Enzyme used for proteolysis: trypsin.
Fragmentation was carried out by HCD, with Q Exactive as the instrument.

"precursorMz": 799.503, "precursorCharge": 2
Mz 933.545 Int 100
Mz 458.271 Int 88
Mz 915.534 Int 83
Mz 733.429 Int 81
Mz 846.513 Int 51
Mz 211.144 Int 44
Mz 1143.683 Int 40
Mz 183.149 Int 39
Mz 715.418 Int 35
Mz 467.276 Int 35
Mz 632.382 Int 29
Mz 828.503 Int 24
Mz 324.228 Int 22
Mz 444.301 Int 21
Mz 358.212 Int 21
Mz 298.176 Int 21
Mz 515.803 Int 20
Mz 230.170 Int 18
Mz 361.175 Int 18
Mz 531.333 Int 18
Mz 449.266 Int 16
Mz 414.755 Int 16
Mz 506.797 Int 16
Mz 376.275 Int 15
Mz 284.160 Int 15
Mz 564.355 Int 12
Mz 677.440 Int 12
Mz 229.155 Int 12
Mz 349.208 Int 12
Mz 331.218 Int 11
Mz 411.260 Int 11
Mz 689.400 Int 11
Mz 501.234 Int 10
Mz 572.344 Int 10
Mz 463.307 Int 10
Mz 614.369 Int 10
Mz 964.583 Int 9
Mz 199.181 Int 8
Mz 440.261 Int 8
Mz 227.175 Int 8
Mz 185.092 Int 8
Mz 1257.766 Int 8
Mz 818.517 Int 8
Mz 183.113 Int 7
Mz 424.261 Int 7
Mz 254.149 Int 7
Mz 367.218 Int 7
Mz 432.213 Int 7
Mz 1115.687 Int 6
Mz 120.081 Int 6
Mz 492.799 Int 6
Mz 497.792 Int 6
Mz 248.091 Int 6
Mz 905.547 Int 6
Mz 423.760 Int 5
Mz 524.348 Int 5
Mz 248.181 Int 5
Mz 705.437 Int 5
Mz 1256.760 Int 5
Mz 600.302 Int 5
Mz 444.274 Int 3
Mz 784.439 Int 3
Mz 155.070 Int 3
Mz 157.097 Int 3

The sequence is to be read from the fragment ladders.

The precursor ion (m/z 799.503, charge 2+) has a neutral mass of 1596.991 Da.

b series, read from the N-terminus, beginning at a proton (1.007):
b1 331.218: +330.211 = T with the terminal +229.16
b2 444.301: +113.083 = L/I
b3 531.333: +87.032 = S
b4 632.382: +101.049 = T
b5 733.429: +101.047 = T
b6 846.513: +113.084 = L/I
b7 933.545: +87.032 = S
b9 1143.683: +210.138 = a mass that would fit L/I + P
b10 1256.760: +113.077 = L/I
Going from the last b ion to the whole peptide (MH+ minus water): 323.23 = a gap, left open

These steps get as far as [TMT6plex]-TLSTTLS[210.138 Da]L[323.23 Da], leaving the gaps open. L stands for leucine or isoleucine, which have the same mass.

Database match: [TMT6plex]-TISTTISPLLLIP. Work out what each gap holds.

PL weighs 210.137, for the gap of 210.138.
LIP weighs 323.221, for the gap of 323.23.
The peptide's calculated mass is 1596.991 Da.

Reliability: 99%
Fragment assignments:
157.097 int. SP-CO
185.092 int. SP
199.181 int. LL-CO
211.144 y2-H2O
227.175 int. LL
229.155 y2
230.170 intact tag
298.176 int. ISP
324.228 y3-H2O
331.218 b1
411.260 int. ISPL
444.301 b2
531.333 b3
614.369 b4-H2O
632.382 b4
705.437 a5
715.418 b5-H2O
733.429 b5
818.517 a6
828.503 b6-H2O
846.513 b6
905.547 a7
915.534 b7-H2O
933.545 b7
1115.687 a9
1143.683 b9
1256.760 b10